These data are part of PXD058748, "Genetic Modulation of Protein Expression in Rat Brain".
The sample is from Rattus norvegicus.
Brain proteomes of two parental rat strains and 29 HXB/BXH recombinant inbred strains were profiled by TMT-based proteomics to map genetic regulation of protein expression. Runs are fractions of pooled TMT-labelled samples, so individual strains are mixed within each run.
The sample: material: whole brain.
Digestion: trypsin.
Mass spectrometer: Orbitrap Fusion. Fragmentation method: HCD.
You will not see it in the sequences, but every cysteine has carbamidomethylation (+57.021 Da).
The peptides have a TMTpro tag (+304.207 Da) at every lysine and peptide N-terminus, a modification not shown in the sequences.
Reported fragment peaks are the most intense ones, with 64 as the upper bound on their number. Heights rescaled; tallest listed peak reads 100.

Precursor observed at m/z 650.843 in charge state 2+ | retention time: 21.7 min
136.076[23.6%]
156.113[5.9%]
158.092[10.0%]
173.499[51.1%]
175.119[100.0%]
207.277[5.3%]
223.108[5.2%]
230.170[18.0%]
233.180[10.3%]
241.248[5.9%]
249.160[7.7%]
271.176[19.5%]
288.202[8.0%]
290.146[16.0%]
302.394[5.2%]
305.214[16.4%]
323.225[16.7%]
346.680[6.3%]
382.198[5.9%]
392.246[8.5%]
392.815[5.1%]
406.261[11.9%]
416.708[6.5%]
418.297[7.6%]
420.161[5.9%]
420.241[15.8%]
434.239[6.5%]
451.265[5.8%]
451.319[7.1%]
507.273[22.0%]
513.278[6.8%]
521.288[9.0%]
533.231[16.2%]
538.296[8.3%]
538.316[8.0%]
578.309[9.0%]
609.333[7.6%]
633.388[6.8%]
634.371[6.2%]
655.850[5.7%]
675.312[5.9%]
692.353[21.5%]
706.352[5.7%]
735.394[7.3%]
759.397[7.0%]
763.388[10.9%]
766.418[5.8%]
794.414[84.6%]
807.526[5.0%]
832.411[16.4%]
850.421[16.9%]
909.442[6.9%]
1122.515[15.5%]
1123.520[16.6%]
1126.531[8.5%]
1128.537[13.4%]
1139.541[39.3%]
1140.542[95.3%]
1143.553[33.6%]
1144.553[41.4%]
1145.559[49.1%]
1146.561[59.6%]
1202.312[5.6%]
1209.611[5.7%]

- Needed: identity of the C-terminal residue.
  R = arginine.

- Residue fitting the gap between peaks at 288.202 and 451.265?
  Peak-to-peak difference 163.063; matches tyrosine (Y), residue mass 163.063.

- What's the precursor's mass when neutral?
  1299.671 Da. Working: subtract the proton mass 1.00728 from the m/z, then multiply by 2.

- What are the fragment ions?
  - y1+, 175.119
- y2+, 288.202
- y3+, 451.265
- y4+, 538.296
- y5+, 609.333
- y7+, 794.414
- y8+, 909.442
- b1+, 392.246
- b2+, 507.273
- b3+, 578.309
- b4+, 692.353
- b5+, 763.388
- b6+, 850.421
- y1-NH3+, 158.092
- y2-NH3+, 271.176
- y3-NH3+, 434.239
- y6-NH3+, 706.352
- b6-H2O+, 832.411
- a5+, 735.394
- immonium Y, 136.076
- cleaved tag, 305.214

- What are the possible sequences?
  SDANASYLR 0.99

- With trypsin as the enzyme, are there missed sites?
  Zero.

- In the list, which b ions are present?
  b1, b2, b3, b4, b5 and b6.

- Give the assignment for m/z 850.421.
  m/z 850.421, ion b6+, the first 6 residues (SDANAS), charge 1+.

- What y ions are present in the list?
  y1, y2, y3, y4, y5, y7 and y8.